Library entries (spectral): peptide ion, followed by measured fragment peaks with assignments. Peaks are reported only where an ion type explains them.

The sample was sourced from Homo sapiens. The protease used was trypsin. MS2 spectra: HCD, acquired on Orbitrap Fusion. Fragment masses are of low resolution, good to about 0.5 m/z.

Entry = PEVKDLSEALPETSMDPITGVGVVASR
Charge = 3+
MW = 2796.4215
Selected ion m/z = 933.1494
idx|mass/charge|INTENSITY|ion
1|199.17|12|a2
2|227.08|32|b2
3|326.20|11|b3
4|432.27|10|y4
5|485.28|19|b9^2
6|528.45|35|y11^2
7|588.35|25|y6
8|589.33|9|y6+i
9|682.45|11|b6
10|744.42|38|y8
11|845.48|44|y9
12|846.47|24|y9+i
13|858.89|28|y17^2
14|958.57|15|y10
15|969.53|20|b9
16|970.54|12|b9+i
17|1055.63|100|y11
18|1056.57|60|y11+i
19|1082.54|76|b10
20|1083.57|44|b10+i
21|1170.63|40|y12
22|1171.58|24|y12+i
23|1301.72|10|y13
END
Match probability: 0.99